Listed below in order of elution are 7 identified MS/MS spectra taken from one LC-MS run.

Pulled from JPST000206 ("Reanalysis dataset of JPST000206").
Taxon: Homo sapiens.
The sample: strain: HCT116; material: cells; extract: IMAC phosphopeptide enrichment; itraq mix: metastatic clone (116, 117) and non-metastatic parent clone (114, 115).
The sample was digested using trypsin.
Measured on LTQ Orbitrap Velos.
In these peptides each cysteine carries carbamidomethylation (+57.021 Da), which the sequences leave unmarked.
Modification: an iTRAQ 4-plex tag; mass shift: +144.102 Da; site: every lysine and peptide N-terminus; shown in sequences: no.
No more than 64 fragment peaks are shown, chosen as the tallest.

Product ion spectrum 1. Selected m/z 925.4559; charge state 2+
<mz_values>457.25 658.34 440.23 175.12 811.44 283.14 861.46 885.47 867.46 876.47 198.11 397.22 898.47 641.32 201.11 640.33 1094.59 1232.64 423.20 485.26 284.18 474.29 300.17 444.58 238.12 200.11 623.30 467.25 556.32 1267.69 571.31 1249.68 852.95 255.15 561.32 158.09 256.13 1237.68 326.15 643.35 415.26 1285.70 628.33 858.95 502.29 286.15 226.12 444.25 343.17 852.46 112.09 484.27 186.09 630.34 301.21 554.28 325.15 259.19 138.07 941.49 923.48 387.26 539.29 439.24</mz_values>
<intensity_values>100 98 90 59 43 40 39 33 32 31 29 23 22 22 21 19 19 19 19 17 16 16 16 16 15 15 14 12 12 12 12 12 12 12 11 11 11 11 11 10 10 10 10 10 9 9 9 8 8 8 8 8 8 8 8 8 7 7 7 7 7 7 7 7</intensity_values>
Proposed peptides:
- RNSSS(ph)PVSPASVPGQR [probable]
Protein's organism: Homo sapiens
Labelled peaks:
y1+ 175.12
y4+ 457.25
y5+ 556.32
y6+ 643.35
y8+ 811.44
y9+ 898.47
y11+ 1094.59
b1+ 301.21
b2+ 415.26
b3+ 502.29
y1-NH3+ 158.09
y2-NH3+ 286.15
y3-NH3+ 343.17
y4-H2O+ 439.24
y4-NH3+ 440.23
y5-NH3+ 539.29
y8-H2O++ 397.22
b3-H2O+ 484.27
b3-NH3+ 485.26
b4-H2O+ 571.31
b5-H3PO4+ 658.34
b8-H3PO4+ 941.49
a2+ 387.26
a3+ 474.29
p-H3PO4++ 876.47
internal GQ 186.09
internal SPA-H2O 238.12
internal SPA 256.13
internal PGQ 283.14
R-NH3 immonium 112.09

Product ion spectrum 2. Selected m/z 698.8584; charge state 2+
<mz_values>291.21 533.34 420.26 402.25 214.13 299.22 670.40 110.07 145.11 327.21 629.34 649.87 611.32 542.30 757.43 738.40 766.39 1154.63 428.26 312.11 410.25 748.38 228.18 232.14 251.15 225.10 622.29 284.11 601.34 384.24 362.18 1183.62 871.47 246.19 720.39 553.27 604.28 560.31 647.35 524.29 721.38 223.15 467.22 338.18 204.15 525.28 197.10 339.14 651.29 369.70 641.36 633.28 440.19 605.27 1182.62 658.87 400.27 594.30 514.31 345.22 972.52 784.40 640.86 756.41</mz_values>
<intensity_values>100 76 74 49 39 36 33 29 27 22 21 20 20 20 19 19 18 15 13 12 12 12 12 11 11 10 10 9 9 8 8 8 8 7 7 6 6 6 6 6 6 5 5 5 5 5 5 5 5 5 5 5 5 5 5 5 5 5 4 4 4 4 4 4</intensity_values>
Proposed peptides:
- S(ph)LTNSHLEK [probable]
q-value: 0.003; Protein's organism: Homo sapiens
Labelled peaks:
y1+ 291.21
y2+ 420.26
y3+ 533.34
y4+ 670.40
y5+ 757.43
y6+ 871.47
y7+ 972.52
b1+ 312.11
y2-H2O+ 402.25
b2-H3PO4+ 327.21
b3-H3PO4+ 428.26
b4-H3PO4+ 542.30
b5-H3PO4+ 629.34
b6-H3PO4+ 766.39
a1+ 284.11
p-H3PO4++ 649.87
internal SH-CO 197.10
internal HL-CO 223.15
internal SH 225.10
internal HL 251.15
internal SHL 338.18
internal NSH 339.14
internal TNSH 440.19
internal SHLE 467.22
H immonium 110.07
cleaved tag 145.11

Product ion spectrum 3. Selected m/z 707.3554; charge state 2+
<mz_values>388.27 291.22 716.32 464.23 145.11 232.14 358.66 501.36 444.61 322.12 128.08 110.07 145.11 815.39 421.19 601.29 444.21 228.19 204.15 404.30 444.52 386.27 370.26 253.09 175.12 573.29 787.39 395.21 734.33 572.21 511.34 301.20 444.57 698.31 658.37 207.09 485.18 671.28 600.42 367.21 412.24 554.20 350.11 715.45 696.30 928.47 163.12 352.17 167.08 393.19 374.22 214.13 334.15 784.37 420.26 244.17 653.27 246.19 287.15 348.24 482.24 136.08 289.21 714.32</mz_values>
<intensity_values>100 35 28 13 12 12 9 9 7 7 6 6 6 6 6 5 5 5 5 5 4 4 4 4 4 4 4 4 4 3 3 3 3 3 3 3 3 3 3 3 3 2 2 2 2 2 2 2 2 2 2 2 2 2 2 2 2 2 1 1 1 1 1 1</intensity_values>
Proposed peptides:
- SYS(ph)HDVLPK [confident]
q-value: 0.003; Protein's organism: Homo sapiens
Labelled peaks:
y1+ 291.22
y2+ 388.27
y3+ 501.36
y4+ 600.42
y5+ 715.45
b1+ 232.14
b2+ 395.21
y2-H2O+ 370.26
b3-H3PO4+ 464.23
b4-H3PO4+ 601.29
b5-H3PO4+ 716.32
b5-H3PO4++ 358.66
b6-H3PO4+ 815.39
b7-H3PO4+ 928.47
a1+ 204.15
a2+ 367.21
p-H3PO4++ 658.37
internal HD 253.09
internal HDV 352.17
H immonium 110.07
Y immonium 136.08
cleaved tag 145.11

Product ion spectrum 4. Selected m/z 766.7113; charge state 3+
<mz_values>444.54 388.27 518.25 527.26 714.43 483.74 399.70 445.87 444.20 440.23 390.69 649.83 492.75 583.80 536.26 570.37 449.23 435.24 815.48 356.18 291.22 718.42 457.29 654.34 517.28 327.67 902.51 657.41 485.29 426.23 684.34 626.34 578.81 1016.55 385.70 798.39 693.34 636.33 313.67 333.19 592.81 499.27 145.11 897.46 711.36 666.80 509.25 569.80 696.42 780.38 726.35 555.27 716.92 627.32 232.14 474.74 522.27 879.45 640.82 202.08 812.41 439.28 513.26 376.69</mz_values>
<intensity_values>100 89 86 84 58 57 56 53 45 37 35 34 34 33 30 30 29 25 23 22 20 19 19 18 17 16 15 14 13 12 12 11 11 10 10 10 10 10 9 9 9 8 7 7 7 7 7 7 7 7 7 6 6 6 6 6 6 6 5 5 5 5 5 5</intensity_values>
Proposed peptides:
- STPSHGSVSSLNSTGSLS(ph)PK [confident]
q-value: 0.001; Protein's organism: Homo sapiens
Labelled peaks:
y1+ 291.22
y2+ 388.27
y3+ 555.27
y6+ 812.41
b1+ 232.14
b2+ 333.19
b4+ 517.28
b5+ 654.34
b5++ 327.67
b6+ 711.36
b6++ 356.18
b7+ 798.39
b7++ 399.70
b8+ 897.46
b8++ 449.23
b9++ 492.75
b10++ 536.26
b11++ 592.81
b12++ 649.83
b13++ 693.34
y3-H3PO4+ 457.29
y4-H3PO4+ 570.37
y5-H3PO4+ 657.41
y6-H3PO4+ 714.43
y7-H3PO4+ 815.48
y8-H3PO4+ 902.51
y9-H3PO4+ 1016.55
b4-H2O+ 499.27
b5-H2O+ 636.33
b7-H2O+ 780.38
b7-H2O++ 390.69
b8-H2O+ 879.45
b8-H2O++ 440.23
b9-H2O++ 483.74
b10-H2O++ 527.26
b11-H2O++ 583.80
b12-H2O++ 640.82
b13-H2O++ 684.34
a5+ 626.34
internal NS 202.08
cleaved tag 145.11

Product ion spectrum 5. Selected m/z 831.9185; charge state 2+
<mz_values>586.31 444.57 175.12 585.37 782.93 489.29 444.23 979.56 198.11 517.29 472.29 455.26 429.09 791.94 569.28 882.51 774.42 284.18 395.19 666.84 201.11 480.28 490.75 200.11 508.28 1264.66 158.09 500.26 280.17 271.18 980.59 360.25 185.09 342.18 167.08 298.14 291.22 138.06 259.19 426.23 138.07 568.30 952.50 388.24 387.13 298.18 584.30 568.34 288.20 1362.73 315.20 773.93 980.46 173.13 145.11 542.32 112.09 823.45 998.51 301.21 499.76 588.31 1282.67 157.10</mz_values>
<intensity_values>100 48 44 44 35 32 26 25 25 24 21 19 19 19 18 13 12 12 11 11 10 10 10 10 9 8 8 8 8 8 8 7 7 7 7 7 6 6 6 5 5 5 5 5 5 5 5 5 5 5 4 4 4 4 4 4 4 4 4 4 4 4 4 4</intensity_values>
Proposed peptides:
- RSES(ph)PPAELPSLR [confident]
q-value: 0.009; Protein's organism: Homo sapiens
Labelled peaks:
y1+ 175.12
y2+ 288.20
y4+ 472.29
y5+ 585.37
y8+ 882.51
y9+ 979.56
b1+ 301.21
b2+ 388.24
b3+ 517.29
y1-NH3+ 158.09
y2-NH3+ 271.18
y4-NH3+ 455.26
y5-NH3+ 568.34
y12-H3PO4+ 1264.66
b3-NH3+ 500.26
b4-H3PO4+ 586.31
b7-H3PO4++ 426.23
b8-H3PO4++ 490.75
a2+ 360.25
a3+ 489.29
p-H3PO4++ 782.93
internal PS-CO 157.10
internal PS-H2O 167.08
internal PS 185.09
internal LPS-H2O 280.17
internal PAE 298.14
internal LPS 298.18
internal PPAE 395.19
internal PPAEL 508.28
R-NH3 immonium 112.09
cleaved tag 145.11

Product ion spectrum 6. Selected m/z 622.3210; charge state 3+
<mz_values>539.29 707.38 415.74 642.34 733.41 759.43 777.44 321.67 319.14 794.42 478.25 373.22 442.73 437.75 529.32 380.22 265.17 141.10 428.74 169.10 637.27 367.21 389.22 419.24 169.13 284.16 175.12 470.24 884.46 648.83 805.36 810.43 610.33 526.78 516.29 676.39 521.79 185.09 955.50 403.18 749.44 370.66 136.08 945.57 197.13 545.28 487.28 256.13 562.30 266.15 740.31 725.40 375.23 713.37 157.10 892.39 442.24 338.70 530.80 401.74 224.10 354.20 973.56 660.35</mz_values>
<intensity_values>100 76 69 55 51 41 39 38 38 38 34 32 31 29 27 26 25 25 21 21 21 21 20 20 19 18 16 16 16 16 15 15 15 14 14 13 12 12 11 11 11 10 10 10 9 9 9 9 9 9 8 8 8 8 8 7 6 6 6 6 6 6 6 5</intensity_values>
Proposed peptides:
- RIDFTPVSPAPS(ph)PTR [probable]
- RIDFTPVSPAPSPT(ph)R [unlikely]
Positional isomers that this scan does not fully resolve.
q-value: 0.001; Protein's organism: Homo sapiens
Labelled peaks (top candidate):
y1+ 175.12
y3+ 373.22
y5+ 637.27
y5++ 319.14
y7+ 805.36
y7++ 403.18
y8+ 892.39
b3+ 529.32
b3++ 265.17
b4+ 676.39
b4++ 338.70
b5+ 777.44
b5++ 389.22
b6++ 437.75
b7+ 973.56
b7++ 487.28
b8++ 530.80
y4-H3PO4+ 442.24
y5-H3PO4+ 539.29
y6-H3PO4+ 610.33
y7-H3PO4+ 707.38
y7-H3PO4++ 354.20
y8-H3PO4+ 794.42
b5-H2O+ 759.43
b5-H2O++ 380.22
b6-H2O++ 428.74
b8-H2O++ 521.79
a5+ 749.44
a7+ 945.57
internal PA-CO 141.10
internal SP-CO 157.10
internal PA 169.10
internal PV-CO 169.13
internal SP 185.09
internal PV 197.13
internal SPA 256.13
internal PAP 266.15
internal PVS 284.16

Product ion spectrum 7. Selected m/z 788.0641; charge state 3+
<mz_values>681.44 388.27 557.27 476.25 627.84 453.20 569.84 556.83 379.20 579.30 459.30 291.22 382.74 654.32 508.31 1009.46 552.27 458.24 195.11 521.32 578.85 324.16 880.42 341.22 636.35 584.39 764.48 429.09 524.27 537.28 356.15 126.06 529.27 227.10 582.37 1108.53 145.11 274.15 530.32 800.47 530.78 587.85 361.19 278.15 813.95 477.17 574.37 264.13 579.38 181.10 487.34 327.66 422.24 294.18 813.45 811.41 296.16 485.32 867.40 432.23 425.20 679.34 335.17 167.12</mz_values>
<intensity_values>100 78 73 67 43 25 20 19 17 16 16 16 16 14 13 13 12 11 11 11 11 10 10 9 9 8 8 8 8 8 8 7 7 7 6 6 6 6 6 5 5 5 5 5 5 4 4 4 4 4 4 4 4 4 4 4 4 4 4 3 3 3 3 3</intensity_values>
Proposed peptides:
- EGPEPPEEVPPPTT(ph)PPVPK [probable]
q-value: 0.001; Protein's organism: Homo sapiens
Labelled peaks:
y1+ 291.22
y2+ 388.27
y3+ 487.34
y4+ 584.39
y5+ 681.44
y5++ 341.22
y10++ 627.84
b1+ 274.15
b4+ 557.27
b5+ 654.32
b7+ 880.42
b8+ 1009.46
b9+ 1108.53
y6-H3PO4+ 764.48
y6-H3PO4++ 382.74
y9-H3PO4++ 530.32
y10-H3PO4++ 578.85
a4+ 529.27
internal PP-CO 167.12
internal PP 195.11
internal PE 227.10
internal PPT-H2O 278.15
internal VPP 294.18
internal PPT 296.16
internal PEP 324.16
internal PEE 356.15
internal EPPE 453.20
internal PPTT(ph) 477.17
internal PPEEV 552.27
cleaved tag 145.11